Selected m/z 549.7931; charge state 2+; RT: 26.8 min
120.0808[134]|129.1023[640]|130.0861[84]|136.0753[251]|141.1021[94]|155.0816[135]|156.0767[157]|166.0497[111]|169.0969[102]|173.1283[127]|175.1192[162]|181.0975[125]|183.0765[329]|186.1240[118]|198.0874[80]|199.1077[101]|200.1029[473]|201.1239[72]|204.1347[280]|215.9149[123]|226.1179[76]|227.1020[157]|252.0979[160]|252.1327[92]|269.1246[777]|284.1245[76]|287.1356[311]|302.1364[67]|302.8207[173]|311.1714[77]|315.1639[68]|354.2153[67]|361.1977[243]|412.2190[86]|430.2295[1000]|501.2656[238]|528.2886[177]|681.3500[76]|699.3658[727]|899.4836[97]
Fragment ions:
129.10  y1-H2O+
130.09  y1-NH3+
141.10  int AP-CO
169.10  int AP
173.13  int SI-CO
181.10  int PT-H2O
183.08  b2-NH3+
186.12  y2-H2O+
199.11  int PT
200.10  b2+
201.12  int SI
204.13  y2+
227.10  int PE
269.12  b3-H2O+
284.12  int PEG
287.14  b3+
315.16  y3-H2O+
412.22  y4-H2O+
430.23  y4+
501.27  y5+
681.35  y7-H2O+
699.37  y7+
899.48  y9+
Proposed sequence: AQSIPTAPEGK
Reliability: almost certain, 99%
Modifications: none; Chemical formula: C47H79N13O17; Calculated mass: 1097.5717 Da; Precursor mass error: -0.0 ppm; Backbone bonds with an ion: 6 of 10; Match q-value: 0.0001; Precursor neutral mass: 1097.572 Da; Specificity: one end was not made by the enzyme; Order taken from the database: A1-Q2, P5-T6, P8-E9, G10-K11

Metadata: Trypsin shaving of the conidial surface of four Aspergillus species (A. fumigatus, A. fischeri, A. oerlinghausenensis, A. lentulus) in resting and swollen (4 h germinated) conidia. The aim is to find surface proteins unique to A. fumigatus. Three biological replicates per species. Protease: trypsin. Instrument = Q Exactive HF.